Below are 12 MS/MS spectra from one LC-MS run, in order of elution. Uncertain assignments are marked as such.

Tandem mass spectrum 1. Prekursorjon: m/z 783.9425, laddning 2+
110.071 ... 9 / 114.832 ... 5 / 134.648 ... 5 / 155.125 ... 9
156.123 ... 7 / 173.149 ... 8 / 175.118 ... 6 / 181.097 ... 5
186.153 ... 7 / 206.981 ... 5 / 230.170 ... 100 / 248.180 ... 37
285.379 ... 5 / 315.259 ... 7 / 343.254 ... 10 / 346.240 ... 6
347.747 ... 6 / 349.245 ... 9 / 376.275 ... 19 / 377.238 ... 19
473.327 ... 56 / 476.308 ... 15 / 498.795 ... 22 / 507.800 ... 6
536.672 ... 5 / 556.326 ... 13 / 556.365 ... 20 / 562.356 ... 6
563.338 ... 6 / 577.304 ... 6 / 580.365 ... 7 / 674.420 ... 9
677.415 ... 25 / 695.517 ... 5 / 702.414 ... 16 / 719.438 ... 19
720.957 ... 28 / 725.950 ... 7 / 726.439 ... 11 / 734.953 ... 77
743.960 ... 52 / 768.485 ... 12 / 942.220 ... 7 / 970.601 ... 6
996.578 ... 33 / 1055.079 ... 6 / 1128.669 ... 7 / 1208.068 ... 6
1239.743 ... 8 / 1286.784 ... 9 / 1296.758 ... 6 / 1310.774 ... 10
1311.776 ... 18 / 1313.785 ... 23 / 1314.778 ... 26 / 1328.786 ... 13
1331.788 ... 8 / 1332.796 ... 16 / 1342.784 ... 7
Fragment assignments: 376.28 = y1+, 473.33 = y2+, 377.24 = b1+, 476.31 = b2+, 563.34 = b3+, 719.44 = b4+, 556.37 = y3-H3PO4+, 702.41 = b4-NH3+, 996.58 = b7-H3PO4+, 498.80 = b7-H3PO4++, 349.25 = a1+, 734.95 = prec-H3PO4++, 230.17 = whole tag
Sequence: (+229.16)-FVSRPPT(+79.97)PK(+229.16)
P(correct): 0.99
Matched intensity: 45%
Measured neutral mass: 1565.870 Da

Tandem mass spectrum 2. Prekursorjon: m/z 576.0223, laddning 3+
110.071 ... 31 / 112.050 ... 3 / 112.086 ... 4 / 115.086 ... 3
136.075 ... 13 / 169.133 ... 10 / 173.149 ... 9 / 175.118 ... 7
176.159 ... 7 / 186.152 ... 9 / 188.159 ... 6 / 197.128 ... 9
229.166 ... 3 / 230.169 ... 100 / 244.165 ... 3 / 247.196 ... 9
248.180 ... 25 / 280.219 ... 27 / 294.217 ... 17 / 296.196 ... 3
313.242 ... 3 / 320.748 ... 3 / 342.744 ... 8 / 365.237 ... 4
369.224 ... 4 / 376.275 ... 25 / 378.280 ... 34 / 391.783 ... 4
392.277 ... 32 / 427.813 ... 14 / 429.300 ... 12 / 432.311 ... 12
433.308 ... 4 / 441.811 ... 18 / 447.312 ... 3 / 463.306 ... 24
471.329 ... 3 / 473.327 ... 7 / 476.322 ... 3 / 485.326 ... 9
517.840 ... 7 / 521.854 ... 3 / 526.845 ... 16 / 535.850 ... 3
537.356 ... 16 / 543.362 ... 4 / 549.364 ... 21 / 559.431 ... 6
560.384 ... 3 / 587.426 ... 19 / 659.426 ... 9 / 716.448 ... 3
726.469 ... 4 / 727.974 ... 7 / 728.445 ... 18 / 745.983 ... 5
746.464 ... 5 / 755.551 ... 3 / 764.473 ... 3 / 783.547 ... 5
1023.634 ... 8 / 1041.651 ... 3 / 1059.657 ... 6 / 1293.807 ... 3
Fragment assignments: 376.28 = y1+, 463.31 = y2+, 587.43 = b1+, 294.22 = b1++, 342.74 = b2++, 783.55 = b3+, 392.28 = b3++, 441.81 = b4++, 485.33 = b5++, 659.43 = y4-H3PO4+, 746.46 = y5-H3PO4+, 1041.65 = y8-H3PO4+, 476.32 = b5-H2O++, 526.85 = b6-H3PO4++, 559.43 = a1+, 755.55 = a3+, 543.36 = prec-H3PO4+++, 296.20 = int. PVV, 230.17 = whole tag
Sequence: (+229.16)-K(+229.16)PVVST(+79.97)ISK(+229.16)
P(correct): 0.85
Next best: (+229.16)-K(+229.16)PVVS(+79.97)TISK(+229.16) (0.10)
Too few site-determining ions to place the modification firmly.
Matched intensity: 44%
Measured neutral mass: 1725.045 Da

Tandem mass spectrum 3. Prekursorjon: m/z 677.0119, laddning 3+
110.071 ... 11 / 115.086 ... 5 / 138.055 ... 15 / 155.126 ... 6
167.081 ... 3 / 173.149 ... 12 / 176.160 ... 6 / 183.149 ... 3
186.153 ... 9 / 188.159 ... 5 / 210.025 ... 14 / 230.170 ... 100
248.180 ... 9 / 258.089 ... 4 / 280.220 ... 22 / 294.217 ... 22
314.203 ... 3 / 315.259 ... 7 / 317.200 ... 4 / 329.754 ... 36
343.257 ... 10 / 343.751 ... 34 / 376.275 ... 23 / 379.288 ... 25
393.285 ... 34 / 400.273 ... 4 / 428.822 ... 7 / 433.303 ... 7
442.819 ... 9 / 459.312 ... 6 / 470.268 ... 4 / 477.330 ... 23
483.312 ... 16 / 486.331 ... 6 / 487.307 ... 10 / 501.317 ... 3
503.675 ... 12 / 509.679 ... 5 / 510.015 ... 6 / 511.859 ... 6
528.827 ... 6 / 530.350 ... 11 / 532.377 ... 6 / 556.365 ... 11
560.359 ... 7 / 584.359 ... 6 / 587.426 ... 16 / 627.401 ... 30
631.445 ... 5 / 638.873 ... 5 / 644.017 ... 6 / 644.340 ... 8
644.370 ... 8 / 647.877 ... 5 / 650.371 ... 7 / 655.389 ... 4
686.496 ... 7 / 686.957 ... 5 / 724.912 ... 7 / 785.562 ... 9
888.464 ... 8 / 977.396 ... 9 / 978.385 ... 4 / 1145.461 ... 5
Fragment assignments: 376.28 = y1+, 587.43 = b1+, 294.22 = b1++, 686.50 = b2+, 343.75 = b2++, 785.56 = b3+, 393.29 = b3++, 230.17 = whole tag
Sequence: (+229.16)-K(+229.16)VVET(+79.97)EDAY(+79.97)K(+229.16)
P(correct): 0.90
Matched intensity: 33%
Measured neutral mass: 2028.014 Da

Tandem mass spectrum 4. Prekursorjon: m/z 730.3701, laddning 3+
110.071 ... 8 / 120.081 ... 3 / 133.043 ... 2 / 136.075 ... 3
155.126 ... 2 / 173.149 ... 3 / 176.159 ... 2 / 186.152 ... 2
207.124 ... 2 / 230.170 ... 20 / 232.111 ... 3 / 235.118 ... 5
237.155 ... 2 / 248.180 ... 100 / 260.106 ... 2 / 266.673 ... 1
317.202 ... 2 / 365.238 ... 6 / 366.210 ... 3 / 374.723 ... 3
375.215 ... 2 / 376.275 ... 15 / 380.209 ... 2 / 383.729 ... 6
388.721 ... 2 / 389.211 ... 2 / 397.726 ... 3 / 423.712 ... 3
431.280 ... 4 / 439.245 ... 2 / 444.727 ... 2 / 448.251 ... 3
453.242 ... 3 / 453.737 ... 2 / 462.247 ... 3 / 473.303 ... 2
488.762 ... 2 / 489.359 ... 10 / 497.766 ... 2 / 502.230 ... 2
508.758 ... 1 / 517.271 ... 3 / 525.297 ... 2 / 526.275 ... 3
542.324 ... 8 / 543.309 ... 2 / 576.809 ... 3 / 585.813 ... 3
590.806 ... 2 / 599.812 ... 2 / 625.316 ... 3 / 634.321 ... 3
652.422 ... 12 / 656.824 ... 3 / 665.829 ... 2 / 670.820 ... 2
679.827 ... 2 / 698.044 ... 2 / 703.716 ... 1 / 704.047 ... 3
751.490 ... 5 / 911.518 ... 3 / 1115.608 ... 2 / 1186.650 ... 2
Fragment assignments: 376.28 = y1+, 489.36 = y2+, 652.42 = y3+, 751.49 = y4+, 911.52 = y5+, 1115.61 = y7+, 1186.65 = y8+, 317.20 = b1+, 473.30 = b2+, 237.16 = b2++, 502.23 = b6++, 542.32 = b3-H3PO4+, 388.72 = b5-H3PO4++, 453.24 = b6-H3PO4++, 488.76 = b7-H3PO4++, 517.27 = b8-H3PO4++, 590.81 = b9-H3PO4++, 670.82 = b10-H3PO4++, 110.07 = immonium H, 120.08 = immonium F, 133.04 = immonium C(cam), 136.08 = immonium Y, 230.17 = whole tag
Sequence: (+229.16)-SRS(+79.97)PHEAGFC(+57.02)VYLK(+229.16)
P(correct): 0.99
Matched intensity: 36%
Measured neutral mass: 2188.088 Da

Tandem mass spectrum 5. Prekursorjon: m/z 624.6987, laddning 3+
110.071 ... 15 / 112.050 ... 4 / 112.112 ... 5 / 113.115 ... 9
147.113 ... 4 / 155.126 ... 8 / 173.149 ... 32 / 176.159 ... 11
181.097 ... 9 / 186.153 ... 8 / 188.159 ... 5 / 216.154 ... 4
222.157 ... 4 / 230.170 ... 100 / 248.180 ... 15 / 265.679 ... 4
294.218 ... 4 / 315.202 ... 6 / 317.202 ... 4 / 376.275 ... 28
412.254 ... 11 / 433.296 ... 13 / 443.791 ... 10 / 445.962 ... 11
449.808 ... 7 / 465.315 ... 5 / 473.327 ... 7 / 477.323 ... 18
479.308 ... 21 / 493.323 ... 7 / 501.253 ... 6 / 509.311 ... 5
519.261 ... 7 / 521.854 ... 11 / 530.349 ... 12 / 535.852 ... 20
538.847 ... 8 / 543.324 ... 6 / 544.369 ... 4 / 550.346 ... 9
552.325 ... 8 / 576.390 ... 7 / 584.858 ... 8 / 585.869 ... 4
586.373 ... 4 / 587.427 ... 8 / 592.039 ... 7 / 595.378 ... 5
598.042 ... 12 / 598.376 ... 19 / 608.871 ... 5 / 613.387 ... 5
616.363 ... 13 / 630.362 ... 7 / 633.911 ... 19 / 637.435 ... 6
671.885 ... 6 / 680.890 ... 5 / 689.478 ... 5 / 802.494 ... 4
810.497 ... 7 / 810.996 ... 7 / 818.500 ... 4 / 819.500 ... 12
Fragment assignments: 376.28 = y1+, 477.32 = y2+, 576.39 = y3+, 689.48 = y4+, 637.44 = y7++, 317.20 = b1+, 501.25 = b3-H3PO4+, 543.32 = b6-H3PO4++, 592.04 = prec-H3PO4+++, 230.17 = whole tag
Sequence: (+229.16)-SS(+79.97)DK(+229.16)LNLVTK(+229.16)
P(correct): 0.80
Next best: (+229.16)-S(+79.97)SDK(+229.16)LNLVTK(+229.16) (0.05)
Too few site-determining ions to place the modification firmly.
Measured neutral mass: 1871.074 Da

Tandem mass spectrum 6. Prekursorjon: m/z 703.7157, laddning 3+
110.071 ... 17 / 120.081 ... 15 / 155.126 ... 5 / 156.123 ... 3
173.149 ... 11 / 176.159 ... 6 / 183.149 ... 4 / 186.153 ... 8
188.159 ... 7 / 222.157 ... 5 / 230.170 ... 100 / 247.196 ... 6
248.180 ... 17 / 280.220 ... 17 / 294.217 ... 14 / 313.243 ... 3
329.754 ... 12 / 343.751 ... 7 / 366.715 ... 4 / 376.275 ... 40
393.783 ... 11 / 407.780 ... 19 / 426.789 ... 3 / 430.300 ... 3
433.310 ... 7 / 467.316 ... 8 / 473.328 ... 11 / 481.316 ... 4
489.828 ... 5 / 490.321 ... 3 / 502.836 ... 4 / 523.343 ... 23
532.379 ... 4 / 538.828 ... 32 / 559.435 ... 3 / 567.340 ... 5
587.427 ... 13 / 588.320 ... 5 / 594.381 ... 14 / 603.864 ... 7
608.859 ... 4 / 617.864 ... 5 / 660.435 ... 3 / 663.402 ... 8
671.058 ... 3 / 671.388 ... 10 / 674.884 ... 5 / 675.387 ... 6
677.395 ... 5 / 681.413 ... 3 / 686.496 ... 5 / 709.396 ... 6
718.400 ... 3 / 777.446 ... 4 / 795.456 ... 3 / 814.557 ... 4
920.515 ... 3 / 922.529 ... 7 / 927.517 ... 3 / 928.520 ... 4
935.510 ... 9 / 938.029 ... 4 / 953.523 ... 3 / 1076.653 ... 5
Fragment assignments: 376.28 = y1+, 523.34 = y2+, 594.38 = y3+, 681.41 = y4+, 795.46 = y5+, 587.43 = b1+, 294.22 = b1++, 686.50 = b2+, 343.75 = b2++, 814.56 = b3+, 407.78 = b3++, 481.32 = b4++, 1076.65 = b5+, 538.83 = b5++, 567.34 = b6++, 663.40 = y4-H2O+, 777.45 = y5-H2O+, 935.51 = y7-H3PO4+, 608.86 = b7-H3PO4++, 709.40 = b9-H3PO4++, 559.44 = a1+, 671.06 = prec-H3PO4+++, 120.08 = immonium F, 230.17 = whole tag
Sequence: (+229.16)-K(+229.16)VQFDGT(+79.97)NSAFK(+229.16)
P(correct): 0.50
Next best: (+229.16)-K(+229.16)VQFDGTNS(+79.97)AFK(+229.16) (0.45)
Too few site-determining ions to place the modification firmly.
Measured neutral mass: 2108.125 Da

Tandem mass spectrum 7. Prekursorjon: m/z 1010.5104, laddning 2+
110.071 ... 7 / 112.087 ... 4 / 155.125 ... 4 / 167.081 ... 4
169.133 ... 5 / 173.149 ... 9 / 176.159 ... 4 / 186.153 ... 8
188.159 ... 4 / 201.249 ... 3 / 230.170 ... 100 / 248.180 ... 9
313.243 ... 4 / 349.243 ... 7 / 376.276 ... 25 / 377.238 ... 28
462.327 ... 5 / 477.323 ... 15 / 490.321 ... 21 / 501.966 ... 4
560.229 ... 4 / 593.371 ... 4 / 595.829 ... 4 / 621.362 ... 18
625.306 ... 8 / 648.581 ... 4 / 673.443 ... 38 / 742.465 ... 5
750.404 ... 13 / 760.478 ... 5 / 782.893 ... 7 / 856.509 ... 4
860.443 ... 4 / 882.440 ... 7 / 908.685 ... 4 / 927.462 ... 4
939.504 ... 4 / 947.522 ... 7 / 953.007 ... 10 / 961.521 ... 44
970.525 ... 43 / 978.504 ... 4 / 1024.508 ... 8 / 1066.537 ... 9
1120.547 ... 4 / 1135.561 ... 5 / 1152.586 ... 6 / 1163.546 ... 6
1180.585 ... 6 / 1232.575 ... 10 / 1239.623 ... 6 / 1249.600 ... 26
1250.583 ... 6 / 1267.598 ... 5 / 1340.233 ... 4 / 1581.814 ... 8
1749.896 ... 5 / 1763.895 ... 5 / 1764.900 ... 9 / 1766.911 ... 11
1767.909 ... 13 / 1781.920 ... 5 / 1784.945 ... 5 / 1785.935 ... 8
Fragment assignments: 376.28 = y1+, 477.32 = y2+, 673.44 = y4+, 377.24 = b1+, 490.32 = b2+, 621.36 = b3+, 750.40 = b4+, 1066.54 = b6+, 1180.59 = b7+, 742.47 = y5-H3PO4+, 856.51 = y6-H3PO4+, 1163.55 = b7-NH3+, 1249.60 = b8-H3PO4+, 625.31 = b8-H3PO4++, 349.24 = a1+, 462.33 = a2+, 593.37 = a3+, 1152.59 = a7+, 961.52 = prec-H3PO4++, 112.09 = immonium R-NH3, 230.17 = whole tag
Sequence: (+229.16)-FLMEC(+57.02)RNS(+79.97)PVTK(+229.16)
P(correct): 0.99
Matched intensity: 57%
Measured neutral mass: 2019.006 Da

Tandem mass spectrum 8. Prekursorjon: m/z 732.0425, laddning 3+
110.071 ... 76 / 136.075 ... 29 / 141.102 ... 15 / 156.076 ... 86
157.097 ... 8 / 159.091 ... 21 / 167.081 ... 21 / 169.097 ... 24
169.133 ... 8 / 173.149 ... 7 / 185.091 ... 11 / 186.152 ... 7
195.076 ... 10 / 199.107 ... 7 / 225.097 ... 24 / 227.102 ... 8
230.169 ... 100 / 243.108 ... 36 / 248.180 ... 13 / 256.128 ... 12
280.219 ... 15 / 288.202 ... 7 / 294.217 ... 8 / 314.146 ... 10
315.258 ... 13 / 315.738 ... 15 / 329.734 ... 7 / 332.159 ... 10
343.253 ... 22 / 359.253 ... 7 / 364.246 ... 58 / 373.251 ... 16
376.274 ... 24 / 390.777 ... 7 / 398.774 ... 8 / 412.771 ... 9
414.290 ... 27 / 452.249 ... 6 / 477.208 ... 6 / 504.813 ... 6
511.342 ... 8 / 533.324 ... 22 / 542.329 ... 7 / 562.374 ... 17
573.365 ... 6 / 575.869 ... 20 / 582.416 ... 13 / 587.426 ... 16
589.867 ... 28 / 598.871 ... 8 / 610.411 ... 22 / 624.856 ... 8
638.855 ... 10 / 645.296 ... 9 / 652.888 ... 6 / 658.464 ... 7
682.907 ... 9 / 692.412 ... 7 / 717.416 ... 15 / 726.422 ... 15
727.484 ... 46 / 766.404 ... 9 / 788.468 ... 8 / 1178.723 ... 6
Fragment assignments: 156.08 = y1+, 243.11 = y2+, 314.15 = y3+, 477.21 = y4+, 645.30 = y6+, 587.43 = b1+, 294.22 = b1++, 658.46 = b2+, 329.73 = b2++, 638.86 = b8++, 225.10 = y2-H2O+, 727.48 = b3-H3PO4+, 364.25 = b3-H3PO4++, 412.77 = b4-H3PO4++, 504.81 = b6-H3PO4++, 533.32 = b7-H3PO4++, 1178.72 = b8-H3PO4+, 589.87 = b8-H3PO4++, 682.91 = b9-H3PO4++, 726.42 = b10-H3PO4++, 766.40 = b10-H2O++, 141.10 = int. PA-CO, 157.10 = int. PS-CO, 167.08 = int. PS-H2O, 169.10 = int. PA, 185.09 = int. PS, 256.13 = int. SPA, 332.16 = int. PAY, 452.25 = int. PPSGL, 110.07 = immonium H, 136.08 = immonium Y, 159.09 = immonium W, 230.17 = whole tag
Sequence: (+229.16)-K(+229.16)AS(+79.97)PPSGLWSPAYASH
P(correct): 0.98
Matched intensity: 68%
Measured neutral mass: 2193.106 Da

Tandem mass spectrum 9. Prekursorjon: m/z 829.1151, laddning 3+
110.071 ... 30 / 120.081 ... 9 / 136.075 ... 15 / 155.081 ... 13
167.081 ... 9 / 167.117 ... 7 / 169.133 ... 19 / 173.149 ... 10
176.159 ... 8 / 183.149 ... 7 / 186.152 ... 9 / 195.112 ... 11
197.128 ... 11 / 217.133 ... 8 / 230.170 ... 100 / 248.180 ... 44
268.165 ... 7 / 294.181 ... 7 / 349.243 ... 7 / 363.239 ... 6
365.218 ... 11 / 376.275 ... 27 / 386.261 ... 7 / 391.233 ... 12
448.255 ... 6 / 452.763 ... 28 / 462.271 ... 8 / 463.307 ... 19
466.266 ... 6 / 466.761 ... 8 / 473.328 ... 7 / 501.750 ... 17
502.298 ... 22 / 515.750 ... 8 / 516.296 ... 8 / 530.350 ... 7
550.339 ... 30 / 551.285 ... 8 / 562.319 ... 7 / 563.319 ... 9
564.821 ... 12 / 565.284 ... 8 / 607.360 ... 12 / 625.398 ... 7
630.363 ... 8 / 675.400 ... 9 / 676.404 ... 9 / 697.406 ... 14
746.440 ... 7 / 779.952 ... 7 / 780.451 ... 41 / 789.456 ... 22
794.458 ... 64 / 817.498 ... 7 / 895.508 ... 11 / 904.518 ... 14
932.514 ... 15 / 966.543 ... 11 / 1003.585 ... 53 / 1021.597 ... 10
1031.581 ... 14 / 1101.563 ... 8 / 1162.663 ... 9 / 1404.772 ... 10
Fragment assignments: 376.28 = y1+, 463.31 = y2+, 550.34 = y3+, 697.41 = y4+, 794.46 = y5+, 895.51 = y6+, 448.26 = y6++, 966.54 = y7+, 1162.66 = y9+, 630.36 = y10++, 515.75 = b7++, 565.28 = b8++, 625.40 = b4-H2O+, 932.51 = b7-H3PO4+, 466.76 = b7-H3PO4++, 1031.58 = b8-H3PO4+, 516.30 = b8-H3PO4++, 564.82 = b9-H3PO4++, 268.17 = int. PVA, 294.18 = int. VPP, 365.22 = int. PPVA, 391.23 = int. VPPP, 462.27 = int. PPPVA, 466.27 = int. PPVAT, 563.32 = int. PPPVAT, 120.08 = immonium F, 136.08 = immonium Y, 230.17 = whole tag
Sequence: (+229.16)-ARVSS(+79.97)GYVPPPVATPFSSK(+229.16)
P(correct): 0.55
Next best: (+229.16)-ARVS(+79.97)SGYVPPPVATPFSSK(+229.16) (0.45)
Too few site-determining ions to place the modification firmly.
Measured neutral mass: 2484.323 Da

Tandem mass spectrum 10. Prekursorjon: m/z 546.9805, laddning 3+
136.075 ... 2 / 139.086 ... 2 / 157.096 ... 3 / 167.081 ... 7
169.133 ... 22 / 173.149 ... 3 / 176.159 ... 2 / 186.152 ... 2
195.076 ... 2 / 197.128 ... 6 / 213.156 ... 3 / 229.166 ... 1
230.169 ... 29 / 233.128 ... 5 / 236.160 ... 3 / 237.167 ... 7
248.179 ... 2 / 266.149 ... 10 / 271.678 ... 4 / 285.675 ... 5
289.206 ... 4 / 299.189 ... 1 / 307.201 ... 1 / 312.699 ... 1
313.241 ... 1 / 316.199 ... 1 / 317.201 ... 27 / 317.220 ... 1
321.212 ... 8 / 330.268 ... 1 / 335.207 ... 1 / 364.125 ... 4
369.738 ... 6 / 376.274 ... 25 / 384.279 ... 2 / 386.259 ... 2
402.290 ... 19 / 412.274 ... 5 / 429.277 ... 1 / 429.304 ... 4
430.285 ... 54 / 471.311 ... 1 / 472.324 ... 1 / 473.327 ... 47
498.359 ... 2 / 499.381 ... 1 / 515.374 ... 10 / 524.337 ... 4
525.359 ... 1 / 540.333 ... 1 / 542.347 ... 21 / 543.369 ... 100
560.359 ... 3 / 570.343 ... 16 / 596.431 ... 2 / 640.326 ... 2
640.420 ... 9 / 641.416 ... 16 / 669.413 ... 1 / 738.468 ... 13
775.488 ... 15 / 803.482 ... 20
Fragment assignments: 376.27 = y1+, 473.33 = y2+, 237.17 = y2++, 640.33 = y3+, 317.20 = b1+, 430.29 = b2+, 543.37 = b3+, 640.42 = b4+, 803.48 = b5+, 542.35 = y3-H3PO4+, 271.68 = y3-H3PO4++, 641.42 = y4-H3PO4+, 321.21 = y4-H3PO4++, 738.47 = y5-H3PO4+, 369.74 = y5-H3PO4++, 412.27 = b2-H2O+, 525.36 = b3-H2O+, 289.21 = a1+, 402.29 = a2+, 515.37 = a3+, 775.49 = a5+, 169.13 = int. PV-CO, 197.13 = int. PV, 364.13 = int. PVS(+79.97), 136.08 = immonium Y, 230.17 = whole tag
Sequence: (+229.16)-SILPYPVS(+79.97)PK(+229.16)
P(correct): 0.99
Matched intensity: 82%
Measured neutral mass: 1637.920 Da

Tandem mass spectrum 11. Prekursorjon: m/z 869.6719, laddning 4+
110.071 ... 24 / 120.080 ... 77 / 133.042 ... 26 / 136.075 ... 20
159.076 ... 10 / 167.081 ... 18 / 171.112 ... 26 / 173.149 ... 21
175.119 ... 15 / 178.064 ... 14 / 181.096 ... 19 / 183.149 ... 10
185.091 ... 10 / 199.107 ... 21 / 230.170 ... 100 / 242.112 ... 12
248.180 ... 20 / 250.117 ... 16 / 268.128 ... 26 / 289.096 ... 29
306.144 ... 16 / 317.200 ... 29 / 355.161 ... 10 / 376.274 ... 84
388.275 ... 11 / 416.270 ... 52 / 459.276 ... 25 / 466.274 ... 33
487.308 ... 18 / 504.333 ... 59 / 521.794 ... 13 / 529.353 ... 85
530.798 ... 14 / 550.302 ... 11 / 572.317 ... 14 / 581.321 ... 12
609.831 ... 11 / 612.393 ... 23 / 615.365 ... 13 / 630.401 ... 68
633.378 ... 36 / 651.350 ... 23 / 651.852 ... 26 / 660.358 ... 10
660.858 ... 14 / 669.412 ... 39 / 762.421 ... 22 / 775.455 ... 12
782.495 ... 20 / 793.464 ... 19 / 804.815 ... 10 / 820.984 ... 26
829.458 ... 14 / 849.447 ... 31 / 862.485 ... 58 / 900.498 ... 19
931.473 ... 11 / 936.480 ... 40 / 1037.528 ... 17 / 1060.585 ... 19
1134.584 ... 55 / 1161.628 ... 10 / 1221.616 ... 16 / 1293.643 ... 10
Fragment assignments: 376.27 = y1+, 504.33 = y2+, 633.38 = y3+, 762.42 = y4+, 849.45 = y5+, 936.48 = y6+, 1037.53 = y7+, 1134.58 = y8+, 1221.62 = y9+, 317.20 = b1+, 416.27 = b2+, 529.35 = b3+, 630.40 = b4+, 793.46 = b5+, 487.31 = y2-NH3+, 615.37 = y3-H2O+, 612.39 = b4-H2O+, 775.46 = b5-H2O+, 862.49 = b6-H3PO4+, 1060.59 = b8-H3PO4+, 1161.63 = b9-H3PO4+, 388.28 = a2+, 159.08 = int. TG, 167.08 = int. SP-H2O, 171.11 = int. PT-CO, 181.10 = int. PT-H2O, 185.09 = int. SP, 199.11 = int. PT, 289.10 = int. C(+57.02)Q, 306.14 = int. FAS, 120.08 = immonium F, 133.04 = immonium C(cam), 136.08 = immonium Y, 230.17 = whole tag
Sequence: (+229.16)-SVITYS(+79.97)PTTGTC(+57.02)QMSLFASPTSSEEQK(+229.16)
P(correct): 0.90
Matched intensity: 69%
Measured neutral mass: 3474.658 Da

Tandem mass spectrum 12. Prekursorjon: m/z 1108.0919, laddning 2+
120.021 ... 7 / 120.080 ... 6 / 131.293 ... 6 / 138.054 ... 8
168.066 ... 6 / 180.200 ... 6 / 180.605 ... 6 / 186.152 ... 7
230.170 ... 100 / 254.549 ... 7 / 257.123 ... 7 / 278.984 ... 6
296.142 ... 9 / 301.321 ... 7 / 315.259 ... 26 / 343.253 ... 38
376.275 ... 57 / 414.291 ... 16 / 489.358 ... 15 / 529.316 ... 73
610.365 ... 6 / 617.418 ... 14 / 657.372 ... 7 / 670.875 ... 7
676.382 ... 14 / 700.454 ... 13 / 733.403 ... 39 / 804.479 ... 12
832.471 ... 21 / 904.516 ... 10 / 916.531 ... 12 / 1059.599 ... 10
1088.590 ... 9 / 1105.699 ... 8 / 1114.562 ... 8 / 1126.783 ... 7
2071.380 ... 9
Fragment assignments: 376.28 = y1+, 489.36 = y2+, 617.42 = y3+, 343.25 = b1+, 414.29 = b2+, 529.32 = b3+, 676.38 = b4+, 733.40 = b5+, 832.47 = b6+, 1088.59 = b9+, 700.45 = y4-H3PO4+, 916.53 = y6-H3PO4+, 315.26 = a1+, 804.48 = a6+, 257.12 = int. AGQ, 120.08 = immonium F, 230.17 = whole tag
Sequence: (+229.16)-LADFGVAGQLTDT(+79.97)QIK(+229.16)
P(correct): 0.95
Matched intensity: 76%
Measured neutral mass: 2214.169 Da

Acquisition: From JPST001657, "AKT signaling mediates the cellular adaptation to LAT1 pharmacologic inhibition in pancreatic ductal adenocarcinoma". Taxonomy: Homo sapiens. Digested with trypsin. MS instrument: Q Exactive.